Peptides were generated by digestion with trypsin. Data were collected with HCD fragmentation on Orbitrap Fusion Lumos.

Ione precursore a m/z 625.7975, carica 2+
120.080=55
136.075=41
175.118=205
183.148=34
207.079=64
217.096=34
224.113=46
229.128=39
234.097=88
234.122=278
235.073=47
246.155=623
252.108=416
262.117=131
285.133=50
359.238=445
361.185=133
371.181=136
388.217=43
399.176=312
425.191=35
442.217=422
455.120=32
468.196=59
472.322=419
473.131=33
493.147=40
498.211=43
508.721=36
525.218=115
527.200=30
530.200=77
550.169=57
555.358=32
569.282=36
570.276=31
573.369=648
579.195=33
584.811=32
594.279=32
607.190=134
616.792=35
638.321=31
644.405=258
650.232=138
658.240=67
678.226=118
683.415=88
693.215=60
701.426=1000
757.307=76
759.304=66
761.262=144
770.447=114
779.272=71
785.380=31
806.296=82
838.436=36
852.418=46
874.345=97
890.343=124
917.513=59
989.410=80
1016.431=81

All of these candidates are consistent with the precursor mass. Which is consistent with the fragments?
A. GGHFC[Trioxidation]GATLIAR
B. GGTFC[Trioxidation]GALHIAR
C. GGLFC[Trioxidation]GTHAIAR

Option A, GGHFC[Trioxidation]GATLIAR.

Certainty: fairly high, 90%
Assignments: 120.080 (F immonium), 175.118 (y1), 224.113 (a3), 229.128 (y2-NH3), 234.097 (b3-H2O), 246.155 (y2), 252.108 (b3), 285.133 (HF internal), 359.238 (y3), 371.181 (a4), 399.176 (b4), 472.322 (y4), 493.147 (GHFC[Trioxidation] internal), 550.169 (b5), 555.358 (y5-H2O), 573.369 (y5), 579.195 (a6), 607.190 (b6), 616.792 (precursor-H2O++), 644.405 (y6), 650.232 (a7), 678.226 (b7), 683.415 (y7-H2O), 701.426 (y7), 761.262 (b8-H2O), 779.272 (b8), 852.418 (y8), 874.345 (b9-H2O)